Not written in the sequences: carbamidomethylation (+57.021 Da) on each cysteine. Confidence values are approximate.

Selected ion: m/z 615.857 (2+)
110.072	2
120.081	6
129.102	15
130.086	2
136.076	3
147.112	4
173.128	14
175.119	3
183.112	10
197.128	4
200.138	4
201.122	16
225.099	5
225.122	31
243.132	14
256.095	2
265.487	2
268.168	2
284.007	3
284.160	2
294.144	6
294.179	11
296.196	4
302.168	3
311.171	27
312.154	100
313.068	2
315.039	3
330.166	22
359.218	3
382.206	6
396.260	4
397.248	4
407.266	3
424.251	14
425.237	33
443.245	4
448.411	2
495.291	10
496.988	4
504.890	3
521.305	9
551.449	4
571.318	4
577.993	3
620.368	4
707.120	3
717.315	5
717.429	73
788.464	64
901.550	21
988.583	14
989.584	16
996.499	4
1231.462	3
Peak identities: 120.081 (imm F) | 129.102 (y1-H2O) | 130.086 (y1-NH3) | 147.112 (y1) | 173.128 (LS-CO internal) | 183.112 (LS-H2O internal) | 197.128 (PV internal) | 201.122 (LS internal) | 225.122 (b2-H2O) | 243.132 (b2) | 294.179 (y2) | 302.168 (a3) | 311.171 (PVN internal) | 312.154 (b3-H2O) | 330.166 (b3) | 359.218 (y6²⁺) | 382.206 (APVN internal) | 407.266 (y3) | 424.251 (PVNI internal) | 425.237 (b4-H2O) | 443.245 (b4) | 521.305 (y4) | 571.318 (PVNIF internal) | 620.368 (y5) | 717.429 (y6) | 788.464 (y7) | 901.550 (y8) | 988.583 (y9) | 989.584 (y9 13C)
Top hit: [+42.0106]-SLSLAPVNIFK
Est. probability: 99%
Alternative assignments: none
PTMs: acetylation on the N-terminus; Share of listed intensity explained: 86%; Bonds covered: 9 of 10; Measured neutral mass: 1229.699 Da; Order taken from the database: S1-L2

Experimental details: The sample material stems from Homo sapiens. For these spectra the fragmentation method was HCD.